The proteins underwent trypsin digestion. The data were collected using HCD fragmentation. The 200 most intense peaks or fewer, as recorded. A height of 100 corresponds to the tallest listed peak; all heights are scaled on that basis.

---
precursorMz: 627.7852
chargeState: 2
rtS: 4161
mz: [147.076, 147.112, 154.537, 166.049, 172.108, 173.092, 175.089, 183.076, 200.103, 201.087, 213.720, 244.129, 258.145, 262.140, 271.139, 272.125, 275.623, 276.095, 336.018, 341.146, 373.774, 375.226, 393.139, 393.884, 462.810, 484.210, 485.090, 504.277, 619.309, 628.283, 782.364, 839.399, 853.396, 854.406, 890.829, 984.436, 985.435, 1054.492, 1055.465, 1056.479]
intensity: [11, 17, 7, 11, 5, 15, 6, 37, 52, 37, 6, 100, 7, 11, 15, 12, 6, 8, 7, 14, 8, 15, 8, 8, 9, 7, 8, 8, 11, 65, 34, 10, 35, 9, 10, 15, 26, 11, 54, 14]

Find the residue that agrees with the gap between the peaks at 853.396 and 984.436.
The step is 131.040; methionine (M) has residue mass 131.040 and matches it.

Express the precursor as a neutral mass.
In daltons, 1253.556, from (m/z − 1.00728) × 2.

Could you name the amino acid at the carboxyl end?
Lysine, K.

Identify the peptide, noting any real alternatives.
1. AQAMAYDQ(+0.98)IDK 0.98

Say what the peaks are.
147.11 -> y1, 262.14 -> y2, 375.23 -> y3, 504.28 -> y4, 782.36 -> y6, 853.40 -> y7, 984.44 -> y8, 1055.47 -> y9, 200.10 -> b2, 271.14 -> b3, 244.13 -> y2-H2O, 484.21 -> y8-NH3++, 183.08 -> b2-NH3, 172.11 -> a2, 854.41 -> y7 M+1

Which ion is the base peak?
m/z 244.129 is identified as y2-H2O, representing the last 2 residues (DK), charge 1+ after loss of water.

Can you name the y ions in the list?
y1, y2, y3, y4, y6, y7, y8 and y9.